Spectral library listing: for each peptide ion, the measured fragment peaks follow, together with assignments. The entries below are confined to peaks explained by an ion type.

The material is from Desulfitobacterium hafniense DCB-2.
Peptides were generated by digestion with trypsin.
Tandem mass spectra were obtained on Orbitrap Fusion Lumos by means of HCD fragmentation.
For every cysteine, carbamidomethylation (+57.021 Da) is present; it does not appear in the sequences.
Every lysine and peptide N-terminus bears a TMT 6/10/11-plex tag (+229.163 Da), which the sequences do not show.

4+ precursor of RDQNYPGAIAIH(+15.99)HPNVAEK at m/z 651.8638
mz 110.07; I 54; id imm. H
mz 136.08; I 20; id imm. Y
mz 184.11; I 10; id int. PN-CO
mz 212.11; I 50; id int. PN
mz 226.12; I 14; id int. PGA
mz 230.17; I 37; id cleaved tag
mz 251.16; I 12; id b2++
mz 311.18; I 15; id int. PNV
mz 338.19; I 18; id int. AIH(+15.99)
mz 372.21; I 16; id b4++
mz 376.28; I 44; id y1+
mz 410.24; I 8; id int. PGAIA
mz 443.77; I 9; id y6++
mz 453.74; I 17; id b5++
mz 501.30; I 10; id b2+
mz 505.32; I 49; id y2+
mz 530.78; I 20; id b7++
mz 566.30; I 47; id b8++
mz 573.64; I 10; id b13+++
mz 576.36; I 100; id y3+
mz 622.84; I 34; id b9++
mz 623.34; I 39; id b9++ M+1
mz 658.36; I 39; id b10++
mz 658.86; I 47; id b10++ M+1
mz 675.43; I 40; id y4+
mz 714.90; I 10; id b11++
mz 715.41; I 12; id b11++ M+1
mz 726.38; I 16; id b4-NH3+
mz 743.41; I 12; id b4+
mz 789.48; I 23; id y5+
mz 791.43; I 29; id b12++
mz 878.48; I 16; id a5+
mz 886.53; I 33; id y6+
mz 889.45; I 7; id b5-NH3+
mz 906.47; I 12; id b5+
mz 1131.59; I 10; id b8+
mz 1132.59; I 10; id b8+ M+1
Certainty: 85%

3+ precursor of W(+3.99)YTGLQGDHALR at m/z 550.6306
mz 101.07; I 12; id imm. Q
mz 110.07; I 24; id imm. H
mz 136.08; I 6; id imm. Y
mz 158.09; I 4; id y1-NH3+
mz 175.12; I 30; id y1+
mz 209.11; I 11; id int. HA
mz 230.17; I 11; id cleaved tag
mz 248.66; I 16; id y4++
mz 253.10; I 5; id int. DH
mz 288.21; I 12; id y2+
mz 310.12; I 10; id int. GDH
mz 324.13; I 3; id int. DHA
mz 334.68; I 4; id y6++
mz 359.24; I 28; id y3+
mz 381.16; I 8; id int. GDHA
mz 389.70; I 7; id y7-H2O++
mz 390.20; I 16; id y7-NH3++
mz 420.25; I 38; id b1+
mz 479.28; I 7; id y4-NH3+
mz 496.30; I 78; id y4+
mz 555.32; I 15; id a2+
mz 583.31; I 31; id b2+
mz 611.33; I 9; id y5+
mz 650.34; I 4; id y6-H2O+
mz 656.37; I 5; id a3+
mz 666.35; I 5; id b3-H2O+
mz 668.35; I 51; id y6+
mz 684.36; I 22; id b3+
mz 713.39; I 12; id a4+
mz 723.37; I 11; id b4-H2O+
mz 741.38; I 100; id b4+
mz 778.40; I 6; id y7-H2O+
mz 779.39; I 26; id y7-NH3+
mz 796.41; I 36; id y7+
mz 826.47; I 16; id a5+
mz 854.47; I 21; id b5+
mz 909.50; I 4; id y8+
mz 966.52; I 7; id y9+
mz 1067.57; I 3; id y10+
mz 1154.58; I 7; id b8+
Certainty: 90%